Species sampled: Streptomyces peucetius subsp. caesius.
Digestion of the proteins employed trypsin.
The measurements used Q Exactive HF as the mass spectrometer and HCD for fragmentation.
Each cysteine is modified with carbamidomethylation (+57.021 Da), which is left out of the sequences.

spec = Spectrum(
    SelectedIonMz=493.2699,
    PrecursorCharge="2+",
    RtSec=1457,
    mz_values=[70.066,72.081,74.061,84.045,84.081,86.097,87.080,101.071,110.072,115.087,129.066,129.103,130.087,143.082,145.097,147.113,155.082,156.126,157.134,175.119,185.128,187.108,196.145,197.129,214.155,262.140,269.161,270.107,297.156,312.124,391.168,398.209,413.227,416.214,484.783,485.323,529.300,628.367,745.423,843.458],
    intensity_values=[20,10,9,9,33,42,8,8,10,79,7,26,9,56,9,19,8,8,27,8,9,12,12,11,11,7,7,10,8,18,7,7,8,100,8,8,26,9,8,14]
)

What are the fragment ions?
70.066 -> imm. P, 72.081 -> imm. V, 74.061 -> imm. T, 84.081 -> imm. K-NH3, 86.097 -> imm. L/I, 101.071 -> internal AG-CO, 115.087 -> a2, 129.066 -> internal AG, 129.103 -> y1-H2O, 130.087 -> y1-NH3, 143.082 -> b2, 147.113 -> y1, 155.082 -> internal PG, 262.140 -> y2, 270.107 -> internal PGD, 413.227 -> y9-H2O^2, 416.214 -> y4, 529.300 -> y5, 628.367 -> y6, 843.458 -> y9

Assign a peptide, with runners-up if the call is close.
AAGGTVLPGDK 99%